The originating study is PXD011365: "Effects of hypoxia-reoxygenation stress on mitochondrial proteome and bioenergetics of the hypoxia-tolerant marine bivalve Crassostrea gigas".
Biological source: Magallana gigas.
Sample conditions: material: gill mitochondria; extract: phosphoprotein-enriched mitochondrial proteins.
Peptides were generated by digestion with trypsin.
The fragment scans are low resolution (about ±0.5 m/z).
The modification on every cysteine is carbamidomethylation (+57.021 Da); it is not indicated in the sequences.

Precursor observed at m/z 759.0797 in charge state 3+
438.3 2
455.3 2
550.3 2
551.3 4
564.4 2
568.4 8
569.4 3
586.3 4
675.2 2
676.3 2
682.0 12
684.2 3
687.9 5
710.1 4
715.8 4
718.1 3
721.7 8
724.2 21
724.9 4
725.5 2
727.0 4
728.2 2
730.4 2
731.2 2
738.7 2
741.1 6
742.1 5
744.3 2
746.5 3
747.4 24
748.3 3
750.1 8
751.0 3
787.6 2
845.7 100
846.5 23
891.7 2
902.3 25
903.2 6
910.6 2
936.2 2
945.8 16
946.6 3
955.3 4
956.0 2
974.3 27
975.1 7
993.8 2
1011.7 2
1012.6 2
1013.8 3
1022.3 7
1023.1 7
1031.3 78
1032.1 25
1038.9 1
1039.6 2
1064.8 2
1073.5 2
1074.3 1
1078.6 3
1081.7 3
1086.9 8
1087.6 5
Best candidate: LTNGSIPIIGVGGVSSGQEAYKK - probable
Formula: C100H167N27O33
Theoretical neutral mass: 2274.2220 Da
Explained intensity: 52%
Bond coverage: 7 of 22
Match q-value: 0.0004
Observed mass: 2274.217 Da
Assignments:
  438.3 y3
  586.3 b6
  682.0 y21-H2O(3+) or y21-NH3(3+)
  721.7 y22(3+)
  845.7 y17(2+)
  902.3 y18(2+)
  945.8 y19(2+)
  974.3 y20(2+)
  1031.3 y21(2+)
  1078.6 y10-H2O
  1081.7 y22(2+)